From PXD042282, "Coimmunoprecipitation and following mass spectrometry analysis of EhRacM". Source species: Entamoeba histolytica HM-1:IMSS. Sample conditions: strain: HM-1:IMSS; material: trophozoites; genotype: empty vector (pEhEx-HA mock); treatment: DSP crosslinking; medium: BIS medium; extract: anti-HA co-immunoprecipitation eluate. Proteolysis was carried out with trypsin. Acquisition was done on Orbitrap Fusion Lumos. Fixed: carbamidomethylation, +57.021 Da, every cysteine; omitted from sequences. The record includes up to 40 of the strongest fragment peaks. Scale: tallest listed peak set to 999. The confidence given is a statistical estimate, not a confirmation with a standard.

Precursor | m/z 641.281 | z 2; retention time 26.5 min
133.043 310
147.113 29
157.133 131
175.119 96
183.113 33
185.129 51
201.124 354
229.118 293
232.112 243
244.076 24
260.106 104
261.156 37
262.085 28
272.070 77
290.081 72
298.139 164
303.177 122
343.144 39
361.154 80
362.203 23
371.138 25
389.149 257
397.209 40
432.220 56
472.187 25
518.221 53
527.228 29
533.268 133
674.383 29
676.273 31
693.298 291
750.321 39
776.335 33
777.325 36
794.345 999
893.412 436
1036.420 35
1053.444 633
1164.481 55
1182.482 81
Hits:
1. VECVTCTEQR: 0.99
Formula: C49H84N16O20S2 | Monoisotopic mass: 1280.5489 Da | Cleavages seen: 9 of 9 | Precursor neutral mass: 1280.547 Da
Explained peaks: 133.043 -> imm(C(cam)), 175.119 -> y1, 201.124 -> a2, 229.118 -> b2, 232.112 -> internal-CV-CO, 244.076 -> internal-TC-H2O, 260.106 -> internal-CV, 262.085 -> internal-TC, 272.070 -> internal-EC-H2O, 290.081 -> internal-EC, 303.177 -> y2, 361.154 -> a3, 371.138 -> b3-H2O, 389.149 -> b3, 432.220 -> y3, 518.221 -> y8-H2O++, 527.228 -> y8++, 533.268 -> y4, 676.273 -> y5-NH3, 693.298 -> y5, 776.335 -> y6-H2O, 777.325 -> y6-NH3, 794.345 -> y6, 893.412 -> y7, 1036.420 -> y8-NH3, 1053.444 -> y8, 1164.481 -> y9-H2O, 1182.482 -> y9